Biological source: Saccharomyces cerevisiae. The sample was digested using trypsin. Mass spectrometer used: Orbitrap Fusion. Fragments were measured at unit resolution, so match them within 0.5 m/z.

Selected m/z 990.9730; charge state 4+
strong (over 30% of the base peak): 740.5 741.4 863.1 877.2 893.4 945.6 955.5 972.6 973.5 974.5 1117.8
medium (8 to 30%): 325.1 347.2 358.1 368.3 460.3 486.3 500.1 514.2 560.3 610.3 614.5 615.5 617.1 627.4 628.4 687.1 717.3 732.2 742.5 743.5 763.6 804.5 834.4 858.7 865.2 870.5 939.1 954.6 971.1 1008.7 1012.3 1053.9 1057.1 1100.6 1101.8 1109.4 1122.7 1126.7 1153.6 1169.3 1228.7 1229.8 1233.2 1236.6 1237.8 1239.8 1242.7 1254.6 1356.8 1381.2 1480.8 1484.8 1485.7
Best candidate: FQALQQQQQQQQNQQQQN(+0.98)QQPQQQQQQQQNPK
Estimated probability: 15%
Close rivals: FQALQQQQQQQQ(+0.98)NQQQQNQQPQQQQQQQQNPK (confidence 10%); FQALQQQQQQQQNQQQQNQ(+0.98)QPQQQQQQQQNPK (confidence 10%); FQALQQQQQQQQNQQQ(+0.98)QNQQPQQQQQQQQNPK (confidence 5%); something else (confidence 60%)
Measured neutral mass: 3959.863 Da
Matched peaks, taking the likeliest candidate: b8+ (972.6); y12++ (740.5); b8-NH3+ (955.5); y18++ (1117.8); y7+ (870.5); b8-H2O+ (954.6); b9+ (1100.6); b10+ (1228.7); y6+ (742.5); y9+ (1126.7); a5+ (560.3); y4+ (486.3); y13++ (804.5); y10-H2O+ (1236.6); y10+ (1254.6); b12+ (1484.8); y5+ (614.5); y3+ (358.1); b11+ (1356.8); b3+ (347.2); b4+ (460.3)